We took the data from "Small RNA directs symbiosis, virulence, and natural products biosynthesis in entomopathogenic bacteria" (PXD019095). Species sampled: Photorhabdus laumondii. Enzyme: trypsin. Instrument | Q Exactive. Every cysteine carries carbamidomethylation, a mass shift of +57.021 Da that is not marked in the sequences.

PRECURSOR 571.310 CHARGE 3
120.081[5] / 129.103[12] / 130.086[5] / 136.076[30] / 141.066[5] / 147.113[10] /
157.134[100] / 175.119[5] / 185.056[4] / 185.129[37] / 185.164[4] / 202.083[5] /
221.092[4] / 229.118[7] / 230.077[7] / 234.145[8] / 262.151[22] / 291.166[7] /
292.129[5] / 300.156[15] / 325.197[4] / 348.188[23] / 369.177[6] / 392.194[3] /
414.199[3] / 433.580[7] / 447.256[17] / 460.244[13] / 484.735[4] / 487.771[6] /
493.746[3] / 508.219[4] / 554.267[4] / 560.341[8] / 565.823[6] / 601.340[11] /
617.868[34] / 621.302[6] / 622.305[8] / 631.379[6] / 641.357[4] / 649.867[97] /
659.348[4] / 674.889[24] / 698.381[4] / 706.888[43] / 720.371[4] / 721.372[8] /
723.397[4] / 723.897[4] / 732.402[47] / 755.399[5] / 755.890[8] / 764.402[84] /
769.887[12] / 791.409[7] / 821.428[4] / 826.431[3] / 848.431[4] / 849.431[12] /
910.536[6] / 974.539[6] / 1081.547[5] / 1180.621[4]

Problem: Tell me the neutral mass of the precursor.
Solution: The expression (m/z − 1.00728) × 3 evaluates to 1710.908 Da.

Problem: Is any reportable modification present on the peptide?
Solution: Yes. Modification(s): oxidation on M9.

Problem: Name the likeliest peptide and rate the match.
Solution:
  ALDNPARPM[Oxidation]VAIVGGSK, 99%

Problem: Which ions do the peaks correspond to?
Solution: {"y1-H2O": 129.103, "y1-NH3": 130.086, "y1": 147.113, "a2": 157.134, "b2": 185.129, "internal GGS": 202.083, "internal LD": 229.118, "internal DN": 230.077, "y2": 234.145, "y3": 291.166, "b3": 300.156, "internal PAR": 325.197, "y4": 348.188, "b4": 414.199, "y5": 447.256, "y10(2+)": 487.771, "y6": 560.341, "y11(2+)": 565.823, "y12(2+)": 601.340, "y13-CH4SO(2+)": 617.868, "y7": 631.379, "y13-NH3(2+)": 641.357, "y13(2+)": 649.867, "y14-CH4SO(2+)": 674.889, "y14-NH3(2+)": 698.381, "y14(2+)": 706.888, "y15-CH4SO(2+)": 732.402, "y15-H2O(2+)": 755.399, "y15-NH3(2+)": 755.890, "y15(2+)": 764.402, "y10-CH4SO": 910.536, "y10": 974.539, "b10": 1081.547}